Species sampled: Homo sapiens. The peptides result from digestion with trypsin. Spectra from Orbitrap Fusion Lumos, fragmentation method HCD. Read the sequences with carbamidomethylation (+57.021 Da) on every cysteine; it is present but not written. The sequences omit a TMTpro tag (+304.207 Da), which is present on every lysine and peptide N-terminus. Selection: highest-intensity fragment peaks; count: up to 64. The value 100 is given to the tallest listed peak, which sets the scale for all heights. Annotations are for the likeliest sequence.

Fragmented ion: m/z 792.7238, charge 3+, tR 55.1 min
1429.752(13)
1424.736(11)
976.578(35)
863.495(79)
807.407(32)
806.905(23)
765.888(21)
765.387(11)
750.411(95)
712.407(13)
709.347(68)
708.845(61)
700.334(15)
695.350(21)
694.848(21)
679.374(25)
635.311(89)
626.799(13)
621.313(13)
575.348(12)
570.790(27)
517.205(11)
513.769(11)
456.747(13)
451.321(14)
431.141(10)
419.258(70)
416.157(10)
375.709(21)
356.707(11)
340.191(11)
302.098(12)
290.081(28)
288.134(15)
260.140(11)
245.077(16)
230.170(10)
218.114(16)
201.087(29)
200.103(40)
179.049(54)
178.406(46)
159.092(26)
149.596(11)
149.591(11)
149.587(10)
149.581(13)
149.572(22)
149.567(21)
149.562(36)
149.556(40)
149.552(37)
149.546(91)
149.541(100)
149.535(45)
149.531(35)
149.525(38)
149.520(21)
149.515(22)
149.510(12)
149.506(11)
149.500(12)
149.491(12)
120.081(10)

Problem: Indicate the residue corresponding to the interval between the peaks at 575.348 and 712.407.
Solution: Gap 137.059: histidine (H), residue mass 137.059.

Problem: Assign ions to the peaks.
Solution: y2 +QA 218.114 | b3 +AQA 575.348 | b4 +H 712.407 | b4++ 356.707 | b6++ +AE 456.747 | b7++ +N 513.769 | b8++ +N 570.790 | b9++ +E 635.311 | b10++ +F 708.845 | b11++ +I 765.387 | y2-H2O 200.103 | y2-NH3 201.087 | b9-NH3++ 626.799 | b10-NH3++ 700.334 | b12-H2O++ 806.905 | internal WND 416.157 | internal TWND 517.205 | immonium F 120.081 | immonium W 159.092 | b10++ iso1 709.347 | b12-H2O++ iso1 807.407

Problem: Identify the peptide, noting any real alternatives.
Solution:
1. AQAHAENNEFITWNDIQA, probability 0.99

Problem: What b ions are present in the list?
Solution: b3, b4, b6, b7, b8, b9, b10 and b11.

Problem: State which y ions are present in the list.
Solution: y2.

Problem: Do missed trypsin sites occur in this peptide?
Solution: Zero.

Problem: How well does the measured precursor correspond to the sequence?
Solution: Calculated m/z: 792.7228; error: +1.2 ppm.